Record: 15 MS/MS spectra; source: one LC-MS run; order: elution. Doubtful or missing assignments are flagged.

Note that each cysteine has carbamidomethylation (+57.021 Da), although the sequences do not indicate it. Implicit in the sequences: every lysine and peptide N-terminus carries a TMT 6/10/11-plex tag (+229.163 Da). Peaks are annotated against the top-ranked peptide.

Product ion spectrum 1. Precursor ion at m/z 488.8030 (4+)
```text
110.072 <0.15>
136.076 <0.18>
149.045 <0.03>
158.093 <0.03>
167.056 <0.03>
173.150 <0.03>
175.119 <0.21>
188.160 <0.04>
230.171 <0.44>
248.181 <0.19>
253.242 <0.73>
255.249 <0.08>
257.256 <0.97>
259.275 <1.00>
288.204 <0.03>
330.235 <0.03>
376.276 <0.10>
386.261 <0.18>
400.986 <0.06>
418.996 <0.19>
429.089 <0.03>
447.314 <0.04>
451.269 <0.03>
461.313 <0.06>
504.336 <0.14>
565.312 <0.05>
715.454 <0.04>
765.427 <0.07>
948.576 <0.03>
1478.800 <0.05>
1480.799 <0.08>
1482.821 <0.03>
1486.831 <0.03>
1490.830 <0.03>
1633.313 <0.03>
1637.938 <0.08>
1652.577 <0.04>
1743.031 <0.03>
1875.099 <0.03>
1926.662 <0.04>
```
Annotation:
175.119 y1 +R
288.204 y2 +L
451.269 y3 +Y
565.312 y4 +N
765.427 y6 +SL
158.093 y1-NH3
136.076 immonium Y
230.171 whole tag
Peptide call: KKNESLNYLR (prob. 90%)
PTMs: only the fixed ones; Source protein: Charged multivesicular body protein 1 (MGAL_10B039474, A0A8B6G3E3)

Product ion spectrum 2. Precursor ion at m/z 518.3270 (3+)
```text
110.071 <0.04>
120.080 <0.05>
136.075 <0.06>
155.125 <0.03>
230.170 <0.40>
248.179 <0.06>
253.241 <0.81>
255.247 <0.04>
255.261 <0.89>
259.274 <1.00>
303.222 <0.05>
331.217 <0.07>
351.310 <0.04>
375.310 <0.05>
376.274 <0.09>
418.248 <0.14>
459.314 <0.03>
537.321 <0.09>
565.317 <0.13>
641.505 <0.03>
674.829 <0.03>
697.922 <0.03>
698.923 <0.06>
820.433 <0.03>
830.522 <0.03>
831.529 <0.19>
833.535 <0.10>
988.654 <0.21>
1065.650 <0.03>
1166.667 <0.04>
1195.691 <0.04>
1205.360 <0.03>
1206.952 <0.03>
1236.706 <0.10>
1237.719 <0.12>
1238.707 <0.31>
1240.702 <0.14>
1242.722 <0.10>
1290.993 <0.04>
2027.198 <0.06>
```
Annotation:
376.274 y1 +K
988.654 y5
331.217 b1 +T
418.248 b2 +S
565.317 b3 +F
820.433 b6 +PGT
303.222 a1
537.321 a3
120.080 immonium F
230.170 whole tag
Peptide call: TSFPGTKK (prob. 90%)
PTMs: only the fixed ones; Source protein: Elongation factor 1-beta (MGAL_10B089654, A0A8B6H785)

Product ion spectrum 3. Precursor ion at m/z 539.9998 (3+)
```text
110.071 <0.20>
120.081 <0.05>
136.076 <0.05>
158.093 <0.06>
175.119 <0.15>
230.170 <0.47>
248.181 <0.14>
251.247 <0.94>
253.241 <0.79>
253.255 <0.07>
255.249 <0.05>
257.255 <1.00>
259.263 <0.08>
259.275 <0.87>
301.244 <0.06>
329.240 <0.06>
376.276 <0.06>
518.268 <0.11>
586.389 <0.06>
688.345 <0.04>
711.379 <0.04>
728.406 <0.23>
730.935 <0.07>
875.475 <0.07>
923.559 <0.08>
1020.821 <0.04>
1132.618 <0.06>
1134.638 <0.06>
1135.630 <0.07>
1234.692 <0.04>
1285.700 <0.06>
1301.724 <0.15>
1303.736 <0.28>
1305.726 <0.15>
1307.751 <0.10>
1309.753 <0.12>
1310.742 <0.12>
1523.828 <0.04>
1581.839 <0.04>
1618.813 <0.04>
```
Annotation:
175.119 y1 +R
518.268 y5
728.406 y7 +PL
875.475 y8 +F
329.240 b1 +V
586.389 b7++
158.093 y1-NH3
711.379 y7-NH3
301.244 a1
120.081 immonium F
230.170 whole tag
Peptide call: VGKFPLAANSR (prob. 90%)
PTMs: only the fixed ones; Source protein: Dihydrolipoyl dehydrogenase (MGAL_10B044191, A0A8B6DQH5)

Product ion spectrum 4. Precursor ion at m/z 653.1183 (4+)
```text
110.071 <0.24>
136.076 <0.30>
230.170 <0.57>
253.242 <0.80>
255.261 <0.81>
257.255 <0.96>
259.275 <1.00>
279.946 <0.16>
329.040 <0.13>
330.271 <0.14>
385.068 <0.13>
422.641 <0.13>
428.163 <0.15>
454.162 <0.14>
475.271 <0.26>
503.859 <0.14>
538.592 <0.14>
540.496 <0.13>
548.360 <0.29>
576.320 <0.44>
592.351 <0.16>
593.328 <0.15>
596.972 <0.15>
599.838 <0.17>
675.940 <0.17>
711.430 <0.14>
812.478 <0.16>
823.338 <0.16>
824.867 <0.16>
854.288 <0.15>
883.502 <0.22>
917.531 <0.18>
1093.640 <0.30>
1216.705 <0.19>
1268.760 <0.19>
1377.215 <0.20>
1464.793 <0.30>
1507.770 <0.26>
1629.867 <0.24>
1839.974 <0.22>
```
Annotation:
548.360 y3 +TAK
711.430 y4 +Y
812.478 y5 +T
883.502 y6 +A
1093.640 y8 +PL
475.271 b3 +SGT
576.320 b4 +T
110.071 immonium H
136.076 immonium Y
230.170 whole tag
Peptide call: SGTTPHDSFKPLATYTAK (prob. 90%)
PTMs: only the fixed ones; Source protein: Uncharacterized protein (MGAL_10B084930, A0A8B6HA86)

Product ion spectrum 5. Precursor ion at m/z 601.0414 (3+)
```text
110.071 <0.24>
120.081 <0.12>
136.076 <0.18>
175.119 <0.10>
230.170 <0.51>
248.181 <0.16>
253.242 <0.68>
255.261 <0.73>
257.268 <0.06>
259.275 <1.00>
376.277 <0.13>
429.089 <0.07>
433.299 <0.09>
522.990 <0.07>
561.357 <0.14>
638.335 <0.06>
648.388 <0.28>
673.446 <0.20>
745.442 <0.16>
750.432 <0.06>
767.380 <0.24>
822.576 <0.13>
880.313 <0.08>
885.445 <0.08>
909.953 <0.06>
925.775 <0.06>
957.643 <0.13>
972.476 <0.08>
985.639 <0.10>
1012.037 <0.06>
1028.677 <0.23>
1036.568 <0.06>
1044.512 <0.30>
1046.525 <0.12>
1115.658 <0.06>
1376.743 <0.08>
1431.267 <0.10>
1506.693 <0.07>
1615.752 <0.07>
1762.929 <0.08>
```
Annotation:
376.277 y1 +K
433.299 y2 +G
561.357 y4 +GA
648.388 y5 +S
745.442 y6 +P
822.576 b5
985.639 b6 +Y
957.643 a6
136.076 immonium Y
230.170 whole tag
Peptide call: RPLILYAPSGAGK (prob. 99%)
PTMs: only the fixed ones

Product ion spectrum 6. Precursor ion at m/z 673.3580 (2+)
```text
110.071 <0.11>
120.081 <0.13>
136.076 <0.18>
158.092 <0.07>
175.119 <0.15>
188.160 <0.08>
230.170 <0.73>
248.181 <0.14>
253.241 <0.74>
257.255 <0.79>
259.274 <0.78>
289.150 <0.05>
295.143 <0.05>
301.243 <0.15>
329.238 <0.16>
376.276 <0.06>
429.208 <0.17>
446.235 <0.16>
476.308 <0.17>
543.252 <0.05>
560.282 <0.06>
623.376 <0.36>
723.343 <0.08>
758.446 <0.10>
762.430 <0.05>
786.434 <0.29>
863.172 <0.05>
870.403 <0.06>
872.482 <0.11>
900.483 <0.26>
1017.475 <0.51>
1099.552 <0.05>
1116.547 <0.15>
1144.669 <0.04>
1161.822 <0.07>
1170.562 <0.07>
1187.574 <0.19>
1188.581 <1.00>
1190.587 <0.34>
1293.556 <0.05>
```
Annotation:
175.119 y1 +R
446.235 y4 +PSS
560.282 y5 +N
723.343 y6 +Y
870.403 y7 +F
1017.475 y8 +F
329.238 b1 +V
476.308 b2 +F
623.376 b3 +F
786.434 b4 +Y
900.483 b5 +N
158.092 y1-NH3
429.208 y4-NH3
543.252 y5-NH3
301.243 a1
758.446 a4
872.482 a5
120.081 immonium F
136.076 immonium Y
230.170 whole tag
Peptide call: VFFYNPSSR (prob. 99%)
PTMs: only the fixed ones; Source protein: Transcription elongation regulator 1 (MGAL_10B061028, A0A8B6FQY8)

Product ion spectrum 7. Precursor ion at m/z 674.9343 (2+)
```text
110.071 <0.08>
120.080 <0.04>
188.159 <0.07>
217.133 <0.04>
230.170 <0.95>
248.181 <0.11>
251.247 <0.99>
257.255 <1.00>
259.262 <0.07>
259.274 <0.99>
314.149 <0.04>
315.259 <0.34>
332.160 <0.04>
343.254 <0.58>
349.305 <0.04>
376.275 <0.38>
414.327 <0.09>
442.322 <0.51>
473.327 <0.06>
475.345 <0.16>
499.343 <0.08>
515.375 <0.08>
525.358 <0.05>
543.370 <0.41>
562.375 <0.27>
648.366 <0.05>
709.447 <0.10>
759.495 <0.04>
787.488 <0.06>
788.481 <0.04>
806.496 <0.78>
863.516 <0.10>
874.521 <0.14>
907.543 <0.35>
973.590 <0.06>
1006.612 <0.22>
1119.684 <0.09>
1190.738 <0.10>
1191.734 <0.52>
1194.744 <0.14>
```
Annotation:
376.275 y1 +K
475.345 y2 +V
562.375 y3 +S
709.447 y4 +F
806.496 y5 +P
907.543 y6 +T
1006.612 y7 +V
343.254 b1 +L
442.322 b2 +V
543.370 b3 +T
787.488 b5 +PF
874.521 b6 +S
973.590 b7 +V
788.481 y5-H2O
525.358 b3-H2O
315.259 a1
414.327 a2
515.375 a3
759.495 a5
314.149 int PFS-H2O
332.160 int PFS
120.080 immonium F
230.170 whole tag
Peptide call: LVTPFSVK (prob. 99%)
PTMs: only the fixed ones; Source protein: Dolichyl-diphosphooligosaccharide--protein glycosyltransferase subunit 1 (MGAL_10B066712, A0A8B6DCU4)

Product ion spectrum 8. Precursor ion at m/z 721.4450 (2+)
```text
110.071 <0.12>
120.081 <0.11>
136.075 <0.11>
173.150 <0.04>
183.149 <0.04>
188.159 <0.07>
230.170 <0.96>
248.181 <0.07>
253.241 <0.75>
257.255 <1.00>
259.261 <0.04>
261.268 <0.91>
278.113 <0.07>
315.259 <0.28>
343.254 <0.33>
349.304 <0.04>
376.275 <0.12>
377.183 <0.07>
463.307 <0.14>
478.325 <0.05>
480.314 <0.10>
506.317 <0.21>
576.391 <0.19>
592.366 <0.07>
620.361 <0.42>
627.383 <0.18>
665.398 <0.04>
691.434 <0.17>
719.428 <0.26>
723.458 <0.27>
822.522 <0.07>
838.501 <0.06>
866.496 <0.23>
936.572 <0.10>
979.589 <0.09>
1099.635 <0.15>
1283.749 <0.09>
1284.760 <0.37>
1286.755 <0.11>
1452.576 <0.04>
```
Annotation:
376.275 y1 +K
463.307 y2 +S
576.391 y3 +L
723.458 y4 +F
822.522 y5 +V
936.572 y6 +N
1099.635 y7 +Y
343.254 b1 +I
506.317 b2 +Y
620.361 b3 +N
719.428 b4 +V
866.496 b5 +F
979.589 b6 +L
315.259 a1
478.325 a2
592.366 a3
691.434 a4
838.501 a5
377.183 int YNV
120.081 immonium F
136.075 immonium Y
230.170 whole tag
Peptide call: IYNVFLSK (prob. 99%)
PTMs: only the fixed ones; Source protein: DEP domain-containing protein (MGAL_10B033962, A0A8B6E0F9)

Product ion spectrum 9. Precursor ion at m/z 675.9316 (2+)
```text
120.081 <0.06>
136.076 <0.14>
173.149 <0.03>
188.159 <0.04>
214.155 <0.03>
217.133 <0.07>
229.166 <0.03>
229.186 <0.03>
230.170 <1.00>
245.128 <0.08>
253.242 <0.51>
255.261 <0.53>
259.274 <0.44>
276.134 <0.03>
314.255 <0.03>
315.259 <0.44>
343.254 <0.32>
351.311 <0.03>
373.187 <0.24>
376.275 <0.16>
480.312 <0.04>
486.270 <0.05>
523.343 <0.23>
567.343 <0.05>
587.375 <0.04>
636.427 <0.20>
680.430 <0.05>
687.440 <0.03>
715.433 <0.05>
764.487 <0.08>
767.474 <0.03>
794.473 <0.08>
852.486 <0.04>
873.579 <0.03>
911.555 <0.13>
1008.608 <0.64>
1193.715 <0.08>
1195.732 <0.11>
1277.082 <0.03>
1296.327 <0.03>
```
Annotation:
376.275 y1 +K
523.343 y2 +F
636.427 y3 +L
764.487 y4 +Q
911.555 y5 +F
1008.608 y6 +P
343.254 b1 +I
587.375 b3 +PF
715.433 b4 +Q
315.259 a1
687.440 a4
373.187 int PFQ
486.270 int PFQL
120.081 immonium F
230.170 whole tag
Peptide call: IPFQLFK (prob. 99%)
PTMs: only the fixed ones; Source protein: Ropporin-1-like protein (MGAL_10B036629, A0A8B6FG53)

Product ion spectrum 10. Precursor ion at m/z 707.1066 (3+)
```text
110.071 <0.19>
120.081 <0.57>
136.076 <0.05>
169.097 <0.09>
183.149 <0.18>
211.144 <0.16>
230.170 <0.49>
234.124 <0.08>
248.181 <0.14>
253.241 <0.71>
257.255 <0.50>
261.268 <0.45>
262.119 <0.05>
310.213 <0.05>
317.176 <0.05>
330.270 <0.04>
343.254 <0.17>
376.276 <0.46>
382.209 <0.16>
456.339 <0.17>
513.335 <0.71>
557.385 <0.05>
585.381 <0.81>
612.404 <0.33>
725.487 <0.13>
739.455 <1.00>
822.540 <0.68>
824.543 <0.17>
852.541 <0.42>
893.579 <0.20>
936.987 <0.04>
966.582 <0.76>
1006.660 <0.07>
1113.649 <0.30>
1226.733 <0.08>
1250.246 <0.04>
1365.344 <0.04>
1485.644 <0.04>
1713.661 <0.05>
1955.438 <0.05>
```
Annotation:
376.276 y1 +K
513.335 y2 +H
612.404 y3 +V
725.487 y4 +I
822.540 y5 +P
893.579 y6 +A
1006.660 y7 +L
343.254 b1 +I
456.339 b2 +L
585.381 b3 +E
739.455 b5 +PG
852.541 b6 +I
966.582 b7 +N
1113.649 b8 +F
1226.733 b9 +L
557.385 a3
824.543 a6
169.097 int AP
183.149 int PI-CO
211.144 int PI
234.124 int NF-CO
262.119 int NF
310.213 int PIV
382.209 int PGIN
110.071 immonium H
120.081 immonium F
230.170 whole tag
Peptide call: ILEPGINFLAPIVHK (prob. 99%)
PTMs: only the fixed ones; Source protein: Stomatin-like 2-like protein (AM593_06195, A0A3L5TTK6)

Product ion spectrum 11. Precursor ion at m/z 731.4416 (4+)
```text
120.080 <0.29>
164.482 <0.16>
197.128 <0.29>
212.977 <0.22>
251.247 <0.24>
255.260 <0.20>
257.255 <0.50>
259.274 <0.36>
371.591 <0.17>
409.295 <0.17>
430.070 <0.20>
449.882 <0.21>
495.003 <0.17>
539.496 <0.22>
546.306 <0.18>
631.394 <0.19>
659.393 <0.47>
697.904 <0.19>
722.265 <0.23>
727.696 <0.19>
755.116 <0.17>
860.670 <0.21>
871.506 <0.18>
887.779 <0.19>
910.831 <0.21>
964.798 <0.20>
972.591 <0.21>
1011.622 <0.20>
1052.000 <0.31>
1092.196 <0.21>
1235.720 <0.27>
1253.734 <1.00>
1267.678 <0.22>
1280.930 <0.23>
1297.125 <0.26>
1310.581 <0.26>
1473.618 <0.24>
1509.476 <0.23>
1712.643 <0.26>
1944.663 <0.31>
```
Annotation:
1253.734 y9
546.306 b3 +TTN
659.393 b4 +I
972.591 b7 +ISI
1235.720 y9-H2O
631.394 a4
120.080 immonium F
Peptide call: TTNIISIQLFPVIPEGKPVELR (prob. 60%)

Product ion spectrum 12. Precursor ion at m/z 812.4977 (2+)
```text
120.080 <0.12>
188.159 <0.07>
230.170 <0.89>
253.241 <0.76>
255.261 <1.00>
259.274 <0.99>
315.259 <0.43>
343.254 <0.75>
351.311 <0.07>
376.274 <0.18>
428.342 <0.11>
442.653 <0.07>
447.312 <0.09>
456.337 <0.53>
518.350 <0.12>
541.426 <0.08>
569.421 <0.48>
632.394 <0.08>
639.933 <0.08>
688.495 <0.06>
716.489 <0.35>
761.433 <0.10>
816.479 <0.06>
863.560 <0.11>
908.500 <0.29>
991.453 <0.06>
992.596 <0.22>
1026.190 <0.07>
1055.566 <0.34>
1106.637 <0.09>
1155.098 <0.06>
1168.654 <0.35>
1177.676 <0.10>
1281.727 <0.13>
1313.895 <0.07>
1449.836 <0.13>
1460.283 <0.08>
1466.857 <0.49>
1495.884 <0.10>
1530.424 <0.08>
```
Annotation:
376.274 y1 +K
447.312 y2 +A
518.350 y3 +A
632.394 y4 +N
761.433 y5 +E
908.500 y6 +F
1055.566 y7 +F
1168.654 y8 +L
1281.727 y9 +I
343.254 b1 +L
456.337 b2 +I
569.421 b3 +L
716.489 b4 +F
863.560 b5 +F
992.596 b6 +E
1106.637 b7 +N
1177.676 b8 +A
315.259 a1
428.342 a2
541.426 a3
688.495 a4
120.080 immonium F
230.170 whole tag
Peptide call: LILFFENAAK (prob. 99%)
PTMs: only the fixed ones; Source protein: Allograft inflammatory factor-1 (A0A0C5PIV4)

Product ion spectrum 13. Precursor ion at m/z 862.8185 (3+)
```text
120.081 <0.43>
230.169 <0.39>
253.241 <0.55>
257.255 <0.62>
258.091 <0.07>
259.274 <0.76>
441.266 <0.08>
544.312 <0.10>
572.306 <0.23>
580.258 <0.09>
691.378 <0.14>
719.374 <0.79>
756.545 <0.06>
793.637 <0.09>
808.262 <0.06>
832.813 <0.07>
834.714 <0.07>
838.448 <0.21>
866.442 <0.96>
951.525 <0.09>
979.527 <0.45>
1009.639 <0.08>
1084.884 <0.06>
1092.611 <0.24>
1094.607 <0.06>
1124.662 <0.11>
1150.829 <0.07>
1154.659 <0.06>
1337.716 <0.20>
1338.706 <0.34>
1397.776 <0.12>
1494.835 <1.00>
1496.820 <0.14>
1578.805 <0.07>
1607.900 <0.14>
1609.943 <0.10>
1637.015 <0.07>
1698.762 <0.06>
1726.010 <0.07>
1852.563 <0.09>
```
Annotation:
1009.639 y4
1124.662 y5 +D
1397.776 y7 +CL
1494.835 y8 +P
441.266 b3 +GPG
572.306 b4 +M
719.374 b5 +F
866.442 b6 +F
979.527 b7 +I
1092.611 b8 +L
544.312 a4
691.378 a5
838.448 a6
951.525 a7
258.091 int PC
580.258 int PGMFF
120.081 immonium F
230.169 whole tag
Peptide call: GPGMFFILPCLDEFKK (prob. 99%)
PTMs: only the fixed ones; Source protein: Erythrocyte band 7 integral membrane protein (MGAL_10B030163, A0A8B6CWG3)

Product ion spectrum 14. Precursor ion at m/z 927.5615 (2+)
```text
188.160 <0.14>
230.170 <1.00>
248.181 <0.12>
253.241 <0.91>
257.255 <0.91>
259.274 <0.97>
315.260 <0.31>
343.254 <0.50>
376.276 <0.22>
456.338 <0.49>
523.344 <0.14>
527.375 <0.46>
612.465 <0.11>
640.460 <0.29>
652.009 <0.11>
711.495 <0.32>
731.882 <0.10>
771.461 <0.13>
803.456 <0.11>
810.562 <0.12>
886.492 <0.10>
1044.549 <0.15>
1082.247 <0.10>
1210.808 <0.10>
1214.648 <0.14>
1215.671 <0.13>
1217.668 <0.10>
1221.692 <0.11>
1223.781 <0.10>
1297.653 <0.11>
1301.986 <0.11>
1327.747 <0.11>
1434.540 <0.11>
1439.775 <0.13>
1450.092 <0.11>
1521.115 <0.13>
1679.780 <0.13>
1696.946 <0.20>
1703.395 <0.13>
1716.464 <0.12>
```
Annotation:
376.276 y1 +K
523.344 y2 +F
771.461 y4 +FT
886.492 y5 +D
1044.549 y7 +GT
1214.648 y9 +AV
1327.747 y10 +I
343.254 b1 +L
456.338 b2 +L
527.375 b3 +A
640.460 b4 +I
711.495 b5 +A
810.562 b6 +V
315.260 a1
612.465 a4
230.170 whole tag
Peptide call: LLAIAVGTDFTFK (prob. 99%)
PTMs: only the fixed ones

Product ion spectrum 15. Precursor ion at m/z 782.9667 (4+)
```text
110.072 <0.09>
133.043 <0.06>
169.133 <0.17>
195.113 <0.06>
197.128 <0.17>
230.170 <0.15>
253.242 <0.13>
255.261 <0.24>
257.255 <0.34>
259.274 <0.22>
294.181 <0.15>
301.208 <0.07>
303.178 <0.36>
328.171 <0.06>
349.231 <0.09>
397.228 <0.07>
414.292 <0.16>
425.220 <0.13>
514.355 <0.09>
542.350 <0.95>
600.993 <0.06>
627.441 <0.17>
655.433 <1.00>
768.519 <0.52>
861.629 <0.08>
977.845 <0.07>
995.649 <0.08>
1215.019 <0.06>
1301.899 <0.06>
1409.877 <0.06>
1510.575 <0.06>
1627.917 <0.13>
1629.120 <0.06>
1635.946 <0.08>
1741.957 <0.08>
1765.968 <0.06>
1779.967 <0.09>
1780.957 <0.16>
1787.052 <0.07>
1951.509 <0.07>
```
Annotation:
303.178 y2 +QR
1627.917 y11
301.208 b1 +A
414.292 b2 +I
542.350 b3 +Q
655.433 b4 +I
768.519 b5 +I
514.355 a3
627.441 a4
169.133 int PV-CO
195.113 int PP
197.128 int PV
294.181 int PPV
328.171 int PVM
425.220 int PPVM
110.072 immonium H
230.170 whole tag
Peptide call: AIQIIPPVMPVIVDKIQFHLDQR (prob. 90%)
PTMs: only the fixed ones; Source protein: Beta/gamma crystallin 'Greek key' domain-containing protein (MGAL_10B016810, A0A8B6BM26)

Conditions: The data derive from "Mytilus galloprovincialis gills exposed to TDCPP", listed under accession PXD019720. The sample under study is from Mytilus galloprovincialis. Sample conditions: run type: fraction series; material: gills; mixed conditions: control, solvent control (acetone) and TDCPP 10 µg/L at 7 and 28 days; extract: high pH reversed-phase peptide fraction; fraction: fraction 8. The protease used was trypsin. Instrument: LTQ Orbitrap Elite.